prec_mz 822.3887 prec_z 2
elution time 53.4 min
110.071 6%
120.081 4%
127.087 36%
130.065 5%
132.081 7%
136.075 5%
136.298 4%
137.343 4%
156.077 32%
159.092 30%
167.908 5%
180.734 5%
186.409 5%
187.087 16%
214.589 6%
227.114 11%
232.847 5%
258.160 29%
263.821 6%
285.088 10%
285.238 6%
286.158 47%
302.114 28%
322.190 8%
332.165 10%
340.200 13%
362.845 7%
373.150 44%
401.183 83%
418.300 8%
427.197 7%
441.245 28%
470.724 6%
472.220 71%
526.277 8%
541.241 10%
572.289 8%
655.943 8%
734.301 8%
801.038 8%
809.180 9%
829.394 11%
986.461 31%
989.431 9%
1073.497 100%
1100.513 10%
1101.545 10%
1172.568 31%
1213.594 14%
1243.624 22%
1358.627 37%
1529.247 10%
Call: VWDAVSGDELMTLAH
Certainty: 99%
PTMs: none | Theoretical neutral mass: 1642.7661 Da | From protein: Serine-threonine kinase receptor-associated protein (STRAP, Q9Y3F4) | Protein positions: 85-99 | Taxon: Homo sapiens | Neutral mass: 1642.763 Da | Residues whose order the peaks leave open: V1-W2, G7-L10
Assigned peaks:
110.07  H immonium
156.08  y1
159.09  W immonium
227.11  y2
258.16  a2
286.16  b2
302.11  WD internal
322.19  y3-H2O
340.20  y3
373.15  WDA internal
401.18  b3
441.25  y4
472.22  b4
572.29  y5
986.46  y9
1073.50  y10
1172.57  y11
1358.63  y13

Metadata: Derived from Homo sapiens. Tandem mass spectra were obtained by HCD.